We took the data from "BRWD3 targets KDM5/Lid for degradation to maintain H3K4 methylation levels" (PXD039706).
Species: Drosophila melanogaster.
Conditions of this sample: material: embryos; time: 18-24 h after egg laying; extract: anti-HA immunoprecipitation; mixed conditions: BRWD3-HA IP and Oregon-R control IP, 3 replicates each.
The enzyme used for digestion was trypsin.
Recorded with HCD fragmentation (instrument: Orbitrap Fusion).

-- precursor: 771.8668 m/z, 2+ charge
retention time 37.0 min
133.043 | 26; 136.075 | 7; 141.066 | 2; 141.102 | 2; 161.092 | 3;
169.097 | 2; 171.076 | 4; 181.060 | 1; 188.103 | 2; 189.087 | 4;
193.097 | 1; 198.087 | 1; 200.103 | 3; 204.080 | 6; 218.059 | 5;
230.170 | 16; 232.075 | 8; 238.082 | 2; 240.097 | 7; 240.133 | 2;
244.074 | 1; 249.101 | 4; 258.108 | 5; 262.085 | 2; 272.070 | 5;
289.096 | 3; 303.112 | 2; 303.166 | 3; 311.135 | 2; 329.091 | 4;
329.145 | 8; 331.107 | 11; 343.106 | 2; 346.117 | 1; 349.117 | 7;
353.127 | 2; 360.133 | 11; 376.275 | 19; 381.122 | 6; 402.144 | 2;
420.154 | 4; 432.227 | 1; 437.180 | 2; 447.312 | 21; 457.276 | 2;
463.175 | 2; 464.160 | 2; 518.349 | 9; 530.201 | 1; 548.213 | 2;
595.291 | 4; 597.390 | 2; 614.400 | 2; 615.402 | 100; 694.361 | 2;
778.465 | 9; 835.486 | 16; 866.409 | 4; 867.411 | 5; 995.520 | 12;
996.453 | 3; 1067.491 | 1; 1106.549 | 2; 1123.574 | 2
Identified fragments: 376.275 y1; 447.312 y2; 518.349 y3; 615.402 y4; 778.465 y5; 835.486 y6; 995.520 y7; 1123.574 y8; 189.087 b2; 349.117 b3; 420.154 b4; 548.213 b5; 597.390 y4-H2O; 1106.549 y8-NH3; 171.076 b2-H2O; 331.107 b3-H2O; 402.144 b4-H2O; 530.201 b5-H2O; 161.092 a2; 141.102 int(PA-CO); 169.097 int(PA); 200.103 int(AQ); 204.080 int(C[+57.0215]A-CO); 218.059 int(C[+57.0215]G); 232.075 int(C[+57.0215]A); 240.133 int(PAA); 244.074 int(TC[+57.0215]-H2O); 262.085 int(TC[+57.0215]); 289.096 int(QC[+57.0215]); 346.117 int(QC[+57.0215]G); 360.133 int(C[+57.0215]AQ); 381.122 int(C[+57.0215]GY); 133.043 Imm-C(cam); 136.075 Imm-Y; 230.170 cleaved tag
ID: STC[+57.0215]AQC[+57.0215]GYPAAK[+229.1629] [99%]
Modifications: carbamidomethylation on C3, carbamidomethylation on C6 and a TMT 6/10/11-plex tag on K12
Molecular formula: C61[13C]4H104N17[15N]O21S2
Theoretical neutral mass: 1541.7169 Da
Bond coverage: 10 of 11
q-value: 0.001
Taxon: Drosophila melanogaster
Order not shown by the fragments: S1-T2